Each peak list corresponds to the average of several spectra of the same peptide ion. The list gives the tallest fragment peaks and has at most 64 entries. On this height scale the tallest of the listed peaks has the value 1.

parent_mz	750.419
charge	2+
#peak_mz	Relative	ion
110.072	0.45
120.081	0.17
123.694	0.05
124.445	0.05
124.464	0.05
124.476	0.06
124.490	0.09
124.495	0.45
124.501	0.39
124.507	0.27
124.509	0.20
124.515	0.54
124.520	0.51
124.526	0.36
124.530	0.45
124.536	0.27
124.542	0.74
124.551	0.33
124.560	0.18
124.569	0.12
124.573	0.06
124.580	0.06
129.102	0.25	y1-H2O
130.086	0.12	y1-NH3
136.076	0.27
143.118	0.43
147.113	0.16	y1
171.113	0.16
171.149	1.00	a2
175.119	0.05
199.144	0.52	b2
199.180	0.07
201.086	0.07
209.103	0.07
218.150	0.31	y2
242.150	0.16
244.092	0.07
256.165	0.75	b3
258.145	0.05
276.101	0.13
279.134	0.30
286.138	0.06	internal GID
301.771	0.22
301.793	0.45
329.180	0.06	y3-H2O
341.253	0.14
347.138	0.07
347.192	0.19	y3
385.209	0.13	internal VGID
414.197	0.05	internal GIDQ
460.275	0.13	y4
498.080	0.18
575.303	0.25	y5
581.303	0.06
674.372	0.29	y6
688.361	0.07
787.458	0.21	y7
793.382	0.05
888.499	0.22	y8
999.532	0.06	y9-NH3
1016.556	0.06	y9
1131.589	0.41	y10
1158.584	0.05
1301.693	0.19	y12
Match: VVGIDQTLVDIEAK - very strong, 99%
Molecular formula: C66H114N16O23
Cleavages seen: 12 of 13
Protein match: Guanosine-inosine kinase (gsk, P0AEW6)
Position in protein: 36-49
Organism: Escherichia coli
Residues whose order the peaks leave open: none

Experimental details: The sample material stems from Escherichia coli. How were the ions fragmented? By HCD.